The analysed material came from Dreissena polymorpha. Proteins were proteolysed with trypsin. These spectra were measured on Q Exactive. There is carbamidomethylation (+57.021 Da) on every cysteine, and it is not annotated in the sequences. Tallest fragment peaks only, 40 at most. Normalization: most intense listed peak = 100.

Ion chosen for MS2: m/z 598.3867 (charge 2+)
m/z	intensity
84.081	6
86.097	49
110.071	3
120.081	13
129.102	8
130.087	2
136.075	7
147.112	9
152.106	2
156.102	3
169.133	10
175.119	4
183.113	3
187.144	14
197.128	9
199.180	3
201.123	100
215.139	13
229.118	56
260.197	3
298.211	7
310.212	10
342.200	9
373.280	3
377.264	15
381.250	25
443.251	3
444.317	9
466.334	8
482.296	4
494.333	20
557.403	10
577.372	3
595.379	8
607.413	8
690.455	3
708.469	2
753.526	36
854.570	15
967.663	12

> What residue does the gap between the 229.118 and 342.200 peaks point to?
The spacing comes out at 113.082. That corresponds to leucine or isoleucine (L/I), residue mass 113.084.

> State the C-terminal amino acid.
That is lysine (K).

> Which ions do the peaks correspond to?
84.08 → Imm-K-NH3
86.10 → Imm-L/I
129.10 → y1-H2O
130.09 → y1-NH3
147.11 → y1
169.13 → internal PV-CO
187.14 → internal LT-CO
197.13 → internal PV
201.12 → a2
215.14 → internal LT
229.12 → b2
260.20 → y2
298.21 → internal LAL
310.21 → internal PVL
342.20 → b3
373.28 → y3
377.26 → y7 2+
381.25 → internal PVLA
443.25 → b4
444.32 → y4
494.33 → internal PVLAL
557.40 → y5
607.41 → internal PVLALI
753.53 → y7
854.57 → y8
967.66 → y9

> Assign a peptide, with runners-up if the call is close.
DILTPVLALIK
Match probability: 0.99

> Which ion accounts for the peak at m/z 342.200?
The identity of the m/z 342.200 peak is b3: the first 3 residues (DIL), charge 1+.

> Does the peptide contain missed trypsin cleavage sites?
It has none.